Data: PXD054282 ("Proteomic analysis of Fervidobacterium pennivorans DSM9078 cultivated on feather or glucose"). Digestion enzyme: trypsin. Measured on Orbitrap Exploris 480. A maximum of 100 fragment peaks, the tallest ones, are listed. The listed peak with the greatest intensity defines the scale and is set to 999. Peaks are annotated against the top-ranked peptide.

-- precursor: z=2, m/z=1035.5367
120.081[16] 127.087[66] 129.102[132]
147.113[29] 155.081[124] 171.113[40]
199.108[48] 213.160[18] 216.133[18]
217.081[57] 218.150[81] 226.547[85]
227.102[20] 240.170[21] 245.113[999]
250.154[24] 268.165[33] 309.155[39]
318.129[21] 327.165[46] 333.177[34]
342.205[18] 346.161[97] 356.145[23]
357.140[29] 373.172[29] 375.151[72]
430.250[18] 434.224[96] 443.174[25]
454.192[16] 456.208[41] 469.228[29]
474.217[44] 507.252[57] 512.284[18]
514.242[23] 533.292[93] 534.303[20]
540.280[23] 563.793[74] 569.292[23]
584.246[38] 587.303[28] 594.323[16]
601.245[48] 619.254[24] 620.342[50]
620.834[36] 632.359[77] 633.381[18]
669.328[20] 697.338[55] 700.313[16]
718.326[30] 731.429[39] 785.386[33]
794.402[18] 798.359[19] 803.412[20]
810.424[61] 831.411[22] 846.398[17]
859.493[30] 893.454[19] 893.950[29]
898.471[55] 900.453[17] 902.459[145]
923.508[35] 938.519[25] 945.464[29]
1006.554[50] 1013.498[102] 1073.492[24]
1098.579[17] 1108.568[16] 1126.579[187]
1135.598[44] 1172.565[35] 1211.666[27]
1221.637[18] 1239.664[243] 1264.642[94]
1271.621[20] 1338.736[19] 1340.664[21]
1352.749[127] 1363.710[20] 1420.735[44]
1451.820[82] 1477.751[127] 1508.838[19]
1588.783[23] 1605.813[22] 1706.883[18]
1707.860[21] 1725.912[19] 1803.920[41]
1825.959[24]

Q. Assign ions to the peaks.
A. 245.11 -> y2; 1239.66 -> b11; 1126.58 -> b10; 1352.75 -> b12; 1013.50 -> b9; 346.16 -> y3; 1451.82 -> b13; 563.79 -> b10^2; 375.15 -> int. GTDT; 507.25 -> b9^2; 217.08 -> int. TD; 898.47 -> b8; 697.34 -> int. PEEIDL; 620.34 -> b11^2; 601.25 -> y6-H2O; 199.11 -> int. TP; 171.11 -> b2; 785.39 -> b7; 718.33 -> y7; 373.17 -> int. VGTD; 469.23 -> int. PEEI; 1211.67 -> a11; 443.17 -> y4-H2O; 619.25 -> y6; 1825.96 -> b17; 356.15 -> int. PEE; 831.41 -> y8; 318.13 -> int. TDT; 227.10 -> y2-H2O; 1508.84 -> b14; 430.25 -> b4; 213.16 -> int. IV; 342.21 -> int. IDL; 1098.58 -> a10; 1108.57 -> b10-H2O; 700.31 -> y7-H2O

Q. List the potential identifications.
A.
1. IGMKPEEIDLIIVGTDTPE [99%]

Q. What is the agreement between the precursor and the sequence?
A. Since the calculated m/z is 1035.5374, the error works out to -0.7 ppm.